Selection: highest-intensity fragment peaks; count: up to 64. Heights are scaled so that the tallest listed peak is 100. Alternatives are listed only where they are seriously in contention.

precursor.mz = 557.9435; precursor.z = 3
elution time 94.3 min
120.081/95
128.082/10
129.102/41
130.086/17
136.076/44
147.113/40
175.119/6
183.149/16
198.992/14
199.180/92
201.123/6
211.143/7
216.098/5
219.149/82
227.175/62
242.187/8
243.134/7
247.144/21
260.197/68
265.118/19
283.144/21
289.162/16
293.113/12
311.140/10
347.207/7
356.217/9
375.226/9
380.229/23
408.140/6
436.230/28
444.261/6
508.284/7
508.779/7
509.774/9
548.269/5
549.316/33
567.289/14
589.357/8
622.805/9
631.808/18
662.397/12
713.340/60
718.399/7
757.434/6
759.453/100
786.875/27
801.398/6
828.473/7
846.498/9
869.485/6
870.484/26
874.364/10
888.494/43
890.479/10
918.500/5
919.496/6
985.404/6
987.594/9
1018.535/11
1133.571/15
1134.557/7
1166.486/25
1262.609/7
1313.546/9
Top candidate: VFYEDGDKETLDLK
Certainty: 99%
Competing matches: none
Molecular formula: C75H114N16O27 | Intensity explained: 52% | Bond coverage: 11 of 13 | Stretches of unproven order: G6-D7, T10-L11
Annotation: 120.081 = immonium F, 129.102 = y1-18, 130.086 = y1-17, 136.076 = immonium Y, 147.113 = y1, 219.149 = a2, 242.187 = y2-18, 247.144 = b2, 260.197 = y2, 265.118 = int. YE-28, 283.144 = int. FY-28, 293.113 = int. YE, 311.140 = int. FY, 375.226 = y3, 408.140 = int. YED, 509.774 = y9(2+), 567.289 = y10(2+), 589.357 = y5, 622.805 = y11-18(2+), 631.808 = y11(2+), 713.340 = y12(2+), 718.399 = y6, 786.875 = y13(2+), 828.473 = y7-18, 846.498 = y7, 1018.535 = y9, 1133.571 = y10, 1262.609 = y11

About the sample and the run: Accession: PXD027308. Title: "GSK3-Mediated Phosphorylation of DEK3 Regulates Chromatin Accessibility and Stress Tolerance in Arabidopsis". Derived from Arabidopsis thaliana. Conditions of this sample: material: seedling nuclei; time: 10 days old; genotype: DEK3-GFP wild type; treatment: GFP immunoprecipitation; extract: anti-GFP pull-down of cross-linked nuclear extract. The proteins were cleaved with trypsin. The mass spectrometer used was Q Exactive, with HCD as the fragmentation method.